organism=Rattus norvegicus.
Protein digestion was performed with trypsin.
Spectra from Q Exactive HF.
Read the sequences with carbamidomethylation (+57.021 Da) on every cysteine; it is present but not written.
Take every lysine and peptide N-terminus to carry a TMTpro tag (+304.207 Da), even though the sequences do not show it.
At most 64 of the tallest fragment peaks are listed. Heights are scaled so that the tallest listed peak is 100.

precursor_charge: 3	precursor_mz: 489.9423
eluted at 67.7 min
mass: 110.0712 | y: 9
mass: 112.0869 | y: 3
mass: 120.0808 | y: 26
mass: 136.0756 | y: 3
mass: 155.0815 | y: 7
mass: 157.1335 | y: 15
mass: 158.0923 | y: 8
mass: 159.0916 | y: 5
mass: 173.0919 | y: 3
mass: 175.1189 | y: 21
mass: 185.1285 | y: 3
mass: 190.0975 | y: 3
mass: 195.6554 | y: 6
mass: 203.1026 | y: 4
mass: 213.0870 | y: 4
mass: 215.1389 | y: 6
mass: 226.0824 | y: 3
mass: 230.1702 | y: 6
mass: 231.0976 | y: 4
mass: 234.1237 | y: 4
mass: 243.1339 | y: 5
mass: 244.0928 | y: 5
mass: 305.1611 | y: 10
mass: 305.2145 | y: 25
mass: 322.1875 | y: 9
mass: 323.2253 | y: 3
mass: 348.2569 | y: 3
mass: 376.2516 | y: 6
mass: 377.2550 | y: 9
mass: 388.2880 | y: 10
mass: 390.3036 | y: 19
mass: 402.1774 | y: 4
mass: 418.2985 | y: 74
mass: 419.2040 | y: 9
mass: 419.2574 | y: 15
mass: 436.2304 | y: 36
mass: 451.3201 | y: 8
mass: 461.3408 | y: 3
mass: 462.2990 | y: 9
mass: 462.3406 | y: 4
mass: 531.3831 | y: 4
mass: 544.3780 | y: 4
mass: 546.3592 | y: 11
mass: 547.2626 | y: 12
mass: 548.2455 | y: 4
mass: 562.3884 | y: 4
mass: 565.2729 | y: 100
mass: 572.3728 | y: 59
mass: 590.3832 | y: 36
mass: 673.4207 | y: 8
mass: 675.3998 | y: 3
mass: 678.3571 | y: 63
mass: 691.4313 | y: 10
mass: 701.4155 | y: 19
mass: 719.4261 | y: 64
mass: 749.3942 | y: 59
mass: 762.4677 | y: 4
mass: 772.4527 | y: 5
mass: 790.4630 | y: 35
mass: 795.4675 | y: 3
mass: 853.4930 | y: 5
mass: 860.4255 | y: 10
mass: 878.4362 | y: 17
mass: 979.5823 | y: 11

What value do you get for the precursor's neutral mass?
With 1.00728 as the proton mass, (m/z − 1.00728) × 3 = 1466.805 Da.

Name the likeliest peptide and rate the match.
IATEAIENFR
Posterior probability: 0.99

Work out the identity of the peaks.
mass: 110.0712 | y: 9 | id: unknown
mass: 112.0869 | y: 3 | id: Imm-R-17
mass: 120.0808 | y: 26 | id: Imm-F
mass: 136.0756 | y: 3 | id: unknown
mass: 155.0815 | y: 7 | id: AT-18 internal
mass: 157.1335 | y: 15 | id: AI-28 internal
mass: 158.0923 | y: 8 | id: y1-17
mass: 159.0916 | y: 5 | id: unknown
mass: 173.0919 | y: 3 | id: AT internal
mass: 175.1189 | y: 21 | id: y1
mass: 185.1285 | y: 3 | id: AI internal
mass: 190.0975 | y: 3 | id: unknown
mass: 195.6554 | y: 6 | id: unknown
mass: 203.1026 | y: 4 | id: TE-28 internal
mass: 213.0870 | y: 4 | id: TE-18 internal
mass: 215.1389 | y: 6 | id: IE-28 internal
mass: 226.0824 | y: 3 | id: EN-18 internal
mass: 230.1702 | y: 6 | id: unknown
mass: 231.0976 | y: 4 | id: TE internal
mass: 234.1237 | y: 4 | id: unknown
mass: 243.1339 | y: 5 | id: IE internal
mass: 244.0928 | y: 5 | id: EN internal
mass: 305.1611 | y: 10 | id: y2-17
mass: 305.2145 | y: 25 | id: whole tag
mass: 322.1875 | y: 9 | id: y2
mass: 323.2253 | y: 3 | id: unknown
mass: 348.2569 | y: 3 | id: unknown
mass: 376.2516 | y: 6 | id: unknown
mass: 377.2550 | y: 9 | id: unknown
mass: 388.2880 | y: 10 | id: unknown
mass: 390.3036 | y: 19 | id: a1
mass: 402.1774 | y: 4 | id: unknown
mass: 418.2985 | y: 74 | id: b1
mass: 419.2040 | y: 9 | id: y3-17
mass: 419.2574 | y: 15 | id: unknown
mass: 436.2304 | y: 36 | id: y3
mass: 451.3201 | y: 8 | id: unknown
mass: 461.3408 | y: 3 | id: a2
mass: 462.2990 | y: 9 | id: unknown
mass: 462.3406 | y: 4 | id: unknown
mass: 531.3831 | y: 4 | id: unknown
mass: 544.3780 | y: 4 | id: unknown
mass: 546.3592 | y: 11 | id: unknown
mass: 547.2626 | y: 12 | id: y4-18
mass: 548.2455 | y: 4 | id: y4-17
mass: 562.3884 | y: 4 | id: a3
mass: 565.2729 | y: 100 | id: y4
mass: 572.3728 | y: 59 | id: b3-18
mass: 590.3832 | y: 36 | id: b3
mass: 673.4207 | y: 8 | id: unknown
mass: 675.3998 | y: 3 | id: unknown
mass: 678.3571 | y: 63 | id: y5
mass: 691.4313 | y: 10 | id: a4
mass: 701.4155 | y: 19 | id: b4-18
mass: 719.4261 | y: 64 | id: b4
mass: 749.3942 | y: 59 | id: y6
mass: 762.4677 | y: 4 | id: a5
mass: 772.4527 | y: 5 | id: b5-18
mass: 790.4630 | y: 35 | id: b5
mass: 795.4675 | y: 3 | id: unknown
mass: 853.4930 | y: 5 | id: unknown
mass: 860.4255 | y: 10 | id: y7-18
mass: 878.4362 | y: 17 | id: y7
mass: 979.5823 | y: 11 | id: unknown

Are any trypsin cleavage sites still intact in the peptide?
It has none.

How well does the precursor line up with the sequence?
The theoretical value, m/z 489.9424, yields a relative error of -0.2 ppm.

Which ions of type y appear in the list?
y1, y2, y3, y4, y5, y6 and y7.

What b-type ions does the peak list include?
b1, b3, b4 and b5.